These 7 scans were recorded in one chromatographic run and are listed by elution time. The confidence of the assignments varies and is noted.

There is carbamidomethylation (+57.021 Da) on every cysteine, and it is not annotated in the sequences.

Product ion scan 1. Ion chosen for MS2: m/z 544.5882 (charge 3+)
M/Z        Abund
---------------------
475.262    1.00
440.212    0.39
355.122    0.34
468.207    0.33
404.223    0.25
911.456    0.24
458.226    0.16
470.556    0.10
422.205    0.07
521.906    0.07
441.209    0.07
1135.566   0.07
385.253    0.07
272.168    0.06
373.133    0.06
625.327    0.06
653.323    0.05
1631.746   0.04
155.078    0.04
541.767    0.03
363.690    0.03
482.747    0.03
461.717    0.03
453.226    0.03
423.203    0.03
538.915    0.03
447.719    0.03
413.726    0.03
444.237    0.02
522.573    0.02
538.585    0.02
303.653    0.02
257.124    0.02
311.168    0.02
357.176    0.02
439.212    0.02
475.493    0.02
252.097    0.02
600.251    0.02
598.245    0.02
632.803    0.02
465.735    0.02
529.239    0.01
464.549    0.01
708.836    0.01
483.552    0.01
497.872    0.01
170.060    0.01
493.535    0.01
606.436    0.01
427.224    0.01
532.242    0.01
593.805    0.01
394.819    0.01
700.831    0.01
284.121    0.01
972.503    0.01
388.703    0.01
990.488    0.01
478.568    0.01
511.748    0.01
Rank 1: NTDDPVSINEDERK [0.60]
Matched peaks:
y(8): 990.488
y(10)^2: 593.805
y(12)^2: 708.836
parent-18^3: 538.585
parent-17^3: 538.915
parent: 1631.746

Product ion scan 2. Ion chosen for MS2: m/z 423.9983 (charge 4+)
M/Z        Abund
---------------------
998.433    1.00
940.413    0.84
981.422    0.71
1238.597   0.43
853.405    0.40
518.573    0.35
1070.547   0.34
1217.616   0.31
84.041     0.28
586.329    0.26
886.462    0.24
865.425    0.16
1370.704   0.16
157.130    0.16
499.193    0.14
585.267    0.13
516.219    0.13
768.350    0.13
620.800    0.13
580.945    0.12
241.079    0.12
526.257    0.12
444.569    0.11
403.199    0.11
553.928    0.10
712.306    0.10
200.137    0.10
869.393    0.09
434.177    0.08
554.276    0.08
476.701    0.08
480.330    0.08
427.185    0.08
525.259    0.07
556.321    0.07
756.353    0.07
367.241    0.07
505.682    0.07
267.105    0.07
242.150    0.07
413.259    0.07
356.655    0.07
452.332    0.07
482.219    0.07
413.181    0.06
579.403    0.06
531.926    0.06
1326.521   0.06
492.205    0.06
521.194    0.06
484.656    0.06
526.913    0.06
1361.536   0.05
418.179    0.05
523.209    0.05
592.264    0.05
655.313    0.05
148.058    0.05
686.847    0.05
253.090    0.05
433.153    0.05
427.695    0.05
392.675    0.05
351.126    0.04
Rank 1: RPLIVVEDGKPNISR [0.90]
Matched peaks:
y(5): 586.329
y(8): 886.462
b(3): 367.241
b(4): 480.330
b(5): 579.403
a(4): 452.332

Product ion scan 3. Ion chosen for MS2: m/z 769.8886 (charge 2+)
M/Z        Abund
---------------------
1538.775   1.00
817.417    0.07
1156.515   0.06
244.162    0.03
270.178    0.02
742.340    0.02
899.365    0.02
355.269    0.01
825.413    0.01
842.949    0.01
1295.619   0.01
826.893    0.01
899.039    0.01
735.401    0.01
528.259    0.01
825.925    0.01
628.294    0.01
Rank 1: VGLIDADINGPDDPK [0.90]
Matched peaks:
y(2): 244.162
y(6): 628.294
y(7): 742.340
y(11): 1156.515
b(3): 270.178
b(13): 1295.619
parent: 1538.775

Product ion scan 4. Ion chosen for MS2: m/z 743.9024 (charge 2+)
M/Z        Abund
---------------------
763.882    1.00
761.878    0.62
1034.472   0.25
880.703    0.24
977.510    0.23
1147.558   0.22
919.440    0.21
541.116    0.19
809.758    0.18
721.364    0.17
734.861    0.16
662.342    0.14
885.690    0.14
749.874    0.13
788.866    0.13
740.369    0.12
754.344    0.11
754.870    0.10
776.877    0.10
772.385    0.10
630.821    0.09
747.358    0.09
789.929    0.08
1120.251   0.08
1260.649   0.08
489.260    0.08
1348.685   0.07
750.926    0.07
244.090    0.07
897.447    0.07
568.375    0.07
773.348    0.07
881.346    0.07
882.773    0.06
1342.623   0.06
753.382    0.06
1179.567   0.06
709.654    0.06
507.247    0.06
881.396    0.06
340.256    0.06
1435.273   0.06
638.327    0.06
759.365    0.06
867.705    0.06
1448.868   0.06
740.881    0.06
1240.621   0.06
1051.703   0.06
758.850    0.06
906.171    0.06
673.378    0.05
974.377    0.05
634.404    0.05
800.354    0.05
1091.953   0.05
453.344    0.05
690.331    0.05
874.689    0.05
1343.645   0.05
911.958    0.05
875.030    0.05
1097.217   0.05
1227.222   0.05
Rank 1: LLIIDPTQSEETK [0.90]
Matched peaks:
y(8): 919.440
y(9): 1034.472
y(10): 1147.558
y(11): 1260.649
y(11)^2: 630.821
b(3): 340.256
b(4): 453.344
b(5): 568.375

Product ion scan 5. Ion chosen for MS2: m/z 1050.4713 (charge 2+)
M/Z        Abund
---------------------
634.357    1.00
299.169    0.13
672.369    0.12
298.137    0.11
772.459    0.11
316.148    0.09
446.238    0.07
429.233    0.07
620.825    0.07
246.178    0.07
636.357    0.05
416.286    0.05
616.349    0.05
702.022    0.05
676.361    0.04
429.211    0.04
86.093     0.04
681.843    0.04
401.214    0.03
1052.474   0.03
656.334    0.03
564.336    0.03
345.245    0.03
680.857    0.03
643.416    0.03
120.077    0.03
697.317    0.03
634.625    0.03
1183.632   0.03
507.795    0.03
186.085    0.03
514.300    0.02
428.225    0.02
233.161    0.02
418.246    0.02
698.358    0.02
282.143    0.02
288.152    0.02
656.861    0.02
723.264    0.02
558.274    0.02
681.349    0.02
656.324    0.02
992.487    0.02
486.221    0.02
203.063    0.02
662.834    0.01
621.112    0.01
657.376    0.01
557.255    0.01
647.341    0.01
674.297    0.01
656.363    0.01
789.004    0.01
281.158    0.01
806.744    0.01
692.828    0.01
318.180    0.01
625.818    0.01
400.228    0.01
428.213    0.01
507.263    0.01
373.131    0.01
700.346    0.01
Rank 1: MDVTNSSMYDGPTGLGEAVR [0.60]
Matched peaks: nothing assigned

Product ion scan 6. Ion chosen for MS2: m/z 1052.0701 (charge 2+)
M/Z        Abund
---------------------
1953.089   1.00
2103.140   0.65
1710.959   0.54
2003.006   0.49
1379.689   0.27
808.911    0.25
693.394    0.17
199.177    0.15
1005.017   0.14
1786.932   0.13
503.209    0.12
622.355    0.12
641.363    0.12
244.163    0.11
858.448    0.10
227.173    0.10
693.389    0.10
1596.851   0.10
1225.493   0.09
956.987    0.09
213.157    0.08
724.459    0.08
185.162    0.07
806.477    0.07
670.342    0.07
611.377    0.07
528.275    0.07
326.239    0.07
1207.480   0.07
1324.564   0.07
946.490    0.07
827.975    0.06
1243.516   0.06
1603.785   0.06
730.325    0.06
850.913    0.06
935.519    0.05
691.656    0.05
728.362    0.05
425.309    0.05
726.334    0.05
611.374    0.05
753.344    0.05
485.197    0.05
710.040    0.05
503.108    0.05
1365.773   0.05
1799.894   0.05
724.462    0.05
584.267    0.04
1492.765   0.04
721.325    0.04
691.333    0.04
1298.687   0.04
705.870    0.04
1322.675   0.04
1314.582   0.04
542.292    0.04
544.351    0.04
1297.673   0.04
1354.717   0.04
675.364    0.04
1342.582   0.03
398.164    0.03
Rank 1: IVLVGEIGGSNEELAAQYIK [0.99]
Matched peaks:
y(5): 622.355
y(6): 693.394
y(7): 806.477
y(8): 935.519
y(12): 1322.675
y(13): 1379.689
y(14): 1492.765
b(2): 213.157
b(3): 326.239
b(4): 425.309
b(6): 611.377
b(7): 724.459
b(13): 1297.673
y(15)-18: 1603.785
a(2): 185.162
parent: 2103.140
b(13) 13C: 1298.687

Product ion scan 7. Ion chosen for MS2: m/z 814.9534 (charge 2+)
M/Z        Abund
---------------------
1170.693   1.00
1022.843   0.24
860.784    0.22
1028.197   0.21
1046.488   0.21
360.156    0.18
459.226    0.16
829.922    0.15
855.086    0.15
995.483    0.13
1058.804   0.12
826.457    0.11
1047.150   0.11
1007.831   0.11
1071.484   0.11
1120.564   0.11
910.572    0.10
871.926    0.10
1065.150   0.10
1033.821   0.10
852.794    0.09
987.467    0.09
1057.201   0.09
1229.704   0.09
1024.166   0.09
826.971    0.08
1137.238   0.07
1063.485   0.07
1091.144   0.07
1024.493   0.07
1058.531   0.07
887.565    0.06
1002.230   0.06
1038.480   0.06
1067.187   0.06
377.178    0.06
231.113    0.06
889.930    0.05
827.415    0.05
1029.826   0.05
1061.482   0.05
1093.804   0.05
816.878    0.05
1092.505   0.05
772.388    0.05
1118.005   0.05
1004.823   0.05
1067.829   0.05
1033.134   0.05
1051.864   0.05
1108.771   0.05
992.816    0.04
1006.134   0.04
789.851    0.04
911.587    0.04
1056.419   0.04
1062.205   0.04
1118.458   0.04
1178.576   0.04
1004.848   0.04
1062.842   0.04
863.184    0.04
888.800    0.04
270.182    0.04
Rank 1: MVEVPYPLVDIVVR [0.90]
Matched peaks:
y(8): 910.572
y(10): 1170.693
b(2): 231.113
b(3): 360.156
b(4): 459.226

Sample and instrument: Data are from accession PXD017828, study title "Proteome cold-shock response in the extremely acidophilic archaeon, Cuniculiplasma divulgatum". The analysed material came from Cuniculiplasma divulgatum. Cells bead-beaten in ammonium bicarbonate with protease inhibitors; RapiGest denaturation, DTT/iodoacetamide, overnight trypsin digestion; glycophosphorylase B standard spiked; nanoACQUITY UPLC with SYNAPT G2-Si label-free quantification. Experimental condition: strain: S5 (JCM 30642T); material: cells; medium: modified DSMZ medium 88. The digest was prepared with trypsin.